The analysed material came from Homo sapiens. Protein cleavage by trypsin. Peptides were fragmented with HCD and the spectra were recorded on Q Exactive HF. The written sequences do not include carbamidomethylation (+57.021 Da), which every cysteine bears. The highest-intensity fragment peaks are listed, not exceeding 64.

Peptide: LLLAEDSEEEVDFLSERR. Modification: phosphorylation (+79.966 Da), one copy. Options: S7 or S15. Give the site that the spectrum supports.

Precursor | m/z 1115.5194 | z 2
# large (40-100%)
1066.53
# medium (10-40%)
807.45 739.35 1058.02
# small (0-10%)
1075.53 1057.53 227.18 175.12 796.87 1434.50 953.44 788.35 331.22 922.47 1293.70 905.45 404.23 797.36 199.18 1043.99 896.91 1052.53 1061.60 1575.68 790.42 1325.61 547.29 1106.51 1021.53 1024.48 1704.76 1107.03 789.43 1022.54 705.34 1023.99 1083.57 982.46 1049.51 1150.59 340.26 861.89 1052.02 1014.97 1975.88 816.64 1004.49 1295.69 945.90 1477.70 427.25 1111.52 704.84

S7, not S15, is consistent with y4 at 547.29, y6 at 807.45 and y7 at 922.47. The location is S7: LLLAEDS(+79.97)EEEVDFLSERR.

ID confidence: secure, 99%
Assigned peaks:
- 175.12: y1
- 331.22: y2
- 547.29: y4
- 807.45: y6
- 922.47: y7
- 1021.53: y8
- 1150.59: y9
- 704.84: y11^2
- 1575.68: y12
- 788.35: y12^2
- 945.90: y15^2
- 227.18: b2
- 340.26: b3
- 789.43: y6-H2O
- 790.42: y6-NH3
- 905.45: y7-NH3
- 1477.70: y12-H3PO4
- 739.35: y12-H3PO4^2
- 796.87: y13-H3PO4^2
- 896.91: y15-H3PO4^2
- 953.44: y16-H3PO4^2
- 982.46: b9-H3PO4
- 1111.52: b10-H3PO4
- 1325.61: b12-H3PO4
- 199.18: a2
- 1066.53: precursor-H3PO4^2
- 1106.51: precursor-H2O^2
- 427.25: int LLAE